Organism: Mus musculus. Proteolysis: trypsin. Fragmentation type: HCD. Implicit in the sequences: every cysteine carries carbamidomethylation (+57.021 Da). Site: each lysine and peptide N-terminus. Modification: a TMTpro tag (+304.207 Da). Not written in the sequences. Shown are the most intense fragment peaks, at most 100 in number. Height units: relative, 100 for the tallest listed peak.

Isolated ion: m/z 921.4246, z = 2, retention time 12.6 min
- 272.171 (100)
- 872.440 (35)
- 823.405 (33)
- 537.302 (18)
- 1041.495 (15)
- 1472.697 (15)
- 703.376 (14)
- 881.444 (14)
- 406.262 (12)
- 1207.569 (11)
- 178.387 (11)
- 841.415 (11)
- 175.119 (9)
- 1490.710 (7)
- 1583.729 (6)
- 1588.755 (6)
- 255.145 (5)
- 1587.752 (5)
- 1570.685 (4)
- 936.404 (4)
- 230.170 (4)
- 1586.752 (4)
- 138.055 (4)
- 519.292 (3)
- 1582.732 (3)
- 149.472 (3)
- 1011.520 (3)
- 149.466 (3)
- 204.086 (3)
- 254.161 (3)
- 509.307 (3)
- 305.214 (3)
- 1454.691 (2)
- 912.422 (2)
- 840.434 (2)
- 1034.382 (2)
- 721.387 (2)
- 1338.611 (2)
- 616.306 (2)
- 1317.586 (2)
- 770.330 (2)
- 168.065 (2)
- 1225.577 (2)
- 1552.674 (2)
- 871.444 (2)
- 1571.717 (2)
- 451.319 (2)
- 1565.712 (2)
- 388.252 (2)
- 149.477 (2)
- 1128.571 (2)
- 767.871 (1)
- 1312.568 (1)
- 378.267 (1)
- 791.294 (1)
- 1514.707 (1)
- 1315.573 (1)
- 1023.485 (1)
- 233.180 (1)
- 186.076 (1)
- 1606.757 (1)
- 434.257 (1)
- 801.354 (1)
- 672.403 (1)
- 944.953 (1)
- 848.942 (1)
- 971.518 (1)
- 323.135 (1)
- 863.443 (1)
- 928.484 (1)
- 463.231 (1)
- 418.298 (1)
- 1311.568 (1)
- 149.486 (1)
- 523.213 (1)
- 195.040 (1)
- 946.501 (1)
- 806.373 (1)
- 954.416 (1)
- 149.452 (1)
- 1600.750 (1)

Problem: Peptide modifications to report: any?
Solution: Modified: yes (phosphorylation on S4).

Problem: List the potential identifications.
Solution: TMPS(ph)PQAETQDPR
Certainty: very strong

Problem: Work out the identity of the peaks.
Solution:
  175.119 y1
  272.171 y2
  616.306 y5
  1041.495 y9
  406.262 b1
  537.302 b2
  801.354 b4
  1570.685 b11
  254.161 y2-H2O
  255.145 y2-NH3
  1023.485 y9-H2O
  1207.569 y11-H3PO4
  1338.611 y12-H3PO4
  519.292 b2-H2O
  703.376 b4-H3PO4
  928.484 b6-H3PO4
  1128.571 b8-H3PO4
  1472.697 b11-H3PO4
  1552.674 b11-H2O
  378.267 a1
  509.307 a2
  872.440 parent-H3PO4^2
  912.422 parent-H2O^2
  305.214 tag ion

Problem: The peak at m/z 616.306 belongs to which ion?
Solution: At m/z 616.306 the ion is y5, which denotes the last 5 residues (TQDPR), charge 1+.

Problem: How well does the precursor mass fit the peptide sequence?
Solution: The m/z should be 921.4248 in theory, so the error is -0.3 ppm.

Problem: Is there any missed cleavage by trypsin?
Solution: No missed sites.

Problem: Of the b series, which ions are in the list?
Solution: b1, b2, b4 and b11.